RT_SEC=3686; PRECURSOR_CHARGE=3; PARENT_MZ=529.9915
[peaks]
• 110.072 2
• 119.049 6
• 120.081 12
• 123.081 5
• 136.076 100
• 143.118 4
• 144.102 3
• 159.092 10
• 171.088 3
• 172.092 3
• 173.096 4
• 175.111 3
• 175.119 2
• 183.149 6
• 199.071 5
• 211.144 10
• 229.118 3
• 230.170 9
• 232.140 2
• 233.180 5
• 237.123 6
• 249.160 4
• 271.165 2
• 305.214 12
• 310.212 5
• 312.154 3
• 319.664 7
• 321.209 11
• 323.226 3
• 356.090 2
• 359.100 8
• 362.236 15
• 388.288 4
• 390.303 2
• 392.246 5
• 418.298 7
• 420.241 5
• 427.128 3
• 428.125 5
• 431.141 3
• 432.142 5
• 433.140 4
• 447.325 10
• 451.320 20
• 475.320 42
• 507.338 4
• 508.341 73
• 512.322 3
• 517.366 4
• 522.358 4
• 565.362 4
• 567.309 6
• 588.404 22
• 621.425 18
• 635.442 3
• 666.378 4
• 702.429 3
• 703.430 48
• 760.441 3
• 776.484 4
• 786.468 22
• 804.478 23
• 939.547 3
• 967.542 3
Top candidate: [+304.2071]-GILDTYLGK[+304.2071]
Confidence: near certain, 99%
Not ruled out: -
PTMs: a TMTpro tag on the N-terminus and a TMTpro tag on K9 | Formula: C61[13C]14H124N12[15N]4O20 | Theoretical neutral mass: 1586.9529 Da | Precursor error: -0.1 ppm | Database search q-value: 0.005 | Species: Homo sapiens | Measured neutral mass: 1586.953 Da
Assigned peaks: 451.320 y1; 508.341 y2; 621.425 y3; 362.236 b1; 475.320 b2; 588.404 b3; 703.430 b4; 804.478 b5; 967.542 b6; 786.468 b5-H2O; 447.325 a2; 776.484 a5; 939.547 a6; 229.118 int(LD); 136.076 Imm-Y; 305.214 cleaved tag

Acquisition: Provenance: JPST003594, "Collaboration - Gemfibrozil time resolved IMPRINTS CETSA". The analysed material came from Homo sapiens. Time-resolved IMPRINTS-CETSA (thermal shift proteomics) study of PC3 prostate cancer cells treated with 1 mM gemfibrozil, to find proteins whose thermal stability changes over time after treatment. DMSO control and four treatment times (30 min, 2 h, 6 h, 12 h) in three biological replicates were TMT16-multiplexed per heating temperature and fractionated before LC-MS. Sample details: strain: PC3; fraction: 17. Cleaved with trypsin. Fragment spectra were generated by HCD and measured on Q Exactive.